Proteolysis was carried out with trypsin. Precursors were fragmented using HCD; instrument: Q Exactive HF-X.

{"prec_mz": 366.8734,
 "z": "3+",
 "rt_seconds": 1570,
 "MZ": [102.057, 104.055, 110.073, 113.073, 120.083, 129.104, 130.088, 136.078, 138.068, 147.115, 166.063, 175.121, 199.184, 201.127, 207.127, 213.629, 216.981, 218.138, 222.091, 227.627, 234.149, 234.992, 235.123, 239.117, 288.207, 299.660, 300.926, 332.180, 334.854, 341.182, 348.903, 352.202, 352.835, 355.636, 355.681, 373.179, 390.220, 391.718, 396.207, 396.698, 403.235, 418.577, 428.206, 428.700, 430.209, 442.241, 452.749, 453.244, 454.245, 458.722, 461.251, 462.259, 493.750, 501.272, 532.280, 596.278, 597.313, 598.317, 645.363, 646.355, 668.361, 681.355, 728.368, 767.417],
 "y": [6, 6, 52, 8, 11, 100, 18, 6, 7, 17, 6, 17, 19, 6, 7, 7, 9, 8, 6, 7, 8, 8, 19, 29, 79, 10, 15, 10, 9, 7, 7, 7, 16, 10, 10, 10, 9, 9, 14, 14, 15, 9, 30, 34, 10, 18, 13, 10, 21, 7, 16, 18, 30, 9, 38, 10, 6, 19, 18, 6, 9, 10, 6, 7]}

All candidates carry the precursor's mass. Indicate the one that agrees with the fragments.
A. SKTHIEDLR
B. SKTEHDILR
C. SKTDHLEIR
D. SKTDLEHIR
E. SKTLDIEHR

SKTHIEDLR, candidate A. Match counts for b and y ions: 9 for A, 4 for B, 4 for C, 4 for D and 3 for E.

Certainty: 99%
Interpreted peaks: 175.12: y1 | 288.21: y2 | 403.24: y3 | 532.28: y4 | 645.36: y5 | 391.72: y6 2+ | 442.24: y7 2+ | 454.25: b4 | 227.63: b4 2+ | 352.20: THI internal | 102.06: E immonium | 110.07: H immonium